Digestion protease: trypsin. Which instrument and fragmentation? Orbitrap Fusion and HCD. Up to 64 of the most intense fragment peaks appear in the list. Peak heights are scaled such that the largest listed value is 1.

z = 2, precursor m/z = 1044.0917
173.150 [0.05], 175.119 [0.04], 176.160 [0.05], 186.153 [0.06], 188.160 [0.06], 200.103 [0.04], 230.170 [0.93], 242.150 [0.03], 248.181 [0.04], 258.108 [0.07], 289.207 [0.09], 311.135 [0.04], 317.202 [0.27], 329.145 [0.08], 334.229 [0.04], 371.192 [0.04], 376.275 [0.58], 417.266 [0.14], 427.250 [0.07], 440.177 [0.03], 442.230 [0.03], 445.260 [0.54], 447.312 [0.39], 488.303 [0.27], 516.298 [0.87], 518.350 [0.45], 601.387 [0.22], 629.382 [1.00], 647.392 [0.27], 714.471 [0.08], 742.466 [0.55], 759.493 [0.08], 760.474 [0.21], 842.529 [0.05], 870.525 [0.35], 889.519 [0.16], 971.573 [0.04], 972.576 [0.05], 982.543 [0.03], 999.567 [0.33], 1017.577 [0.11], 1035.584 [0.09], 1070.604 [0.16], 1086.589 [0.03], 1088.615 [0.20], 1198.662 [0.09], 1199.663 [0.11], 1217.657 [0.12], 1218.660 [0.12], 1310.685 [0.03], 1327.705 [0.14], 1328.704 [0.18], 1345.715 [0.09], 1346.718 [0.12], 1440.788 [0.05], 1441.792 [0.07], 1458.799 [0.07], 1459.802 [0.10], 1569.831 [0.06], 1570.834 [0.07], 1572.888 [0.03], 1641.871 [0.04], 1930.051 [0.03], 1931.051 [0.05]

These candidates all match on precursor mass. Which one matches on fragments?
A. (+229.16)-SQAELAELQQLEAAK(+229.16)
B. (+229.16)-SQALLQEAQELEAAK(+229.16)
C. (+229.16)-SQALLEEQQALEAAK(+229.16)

B, which is (+229.16)-SQALLQEAQELEAAK(+229.16). Number of matched b and y ions: 12 for A, 23 for B and 15 for C.

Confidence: 0.99
Explained peaks:
y1 376.275
y2 447.312
y3 518.350
y4 647.392
y5 760.474
y6 889.519
y7 1017.577
y8 1088.615
y9 1217.657
y10 1345.715
y11 1458.799
b1 317.202
b2 445.260
b3 516.298
b4 629.382
b5 742.466
b6 870.525
b7 999.567
b8 1070.604
b9 1198.662
b10 1327.705
b11 1440.788
b12 1569.831
b2-H2O 427.250
b7-NH3 982.543
b10-NH3 1310.685
a1 289.207
a2 417.266
a3 488.303
a4 601.387
a5 714.471
a6 842.529
a7 971.573
precursor-NH3++ 1035.584
internal QA 200.103
internal LQ 242.150
internal QE 258.108
internal QEA-H2O 311.135
internal QEA 329.145
internal LQE 371.192
internal LQEA 442.230
tag ion 230.170
a7 13C 972.576
b9 13C 1199.663
y9 13C 1218.660
b10 13C 1328.704
y10 13C 1346.718
b11 13C 1441.792
y11 13C 1459.802
b12 13C 1570.834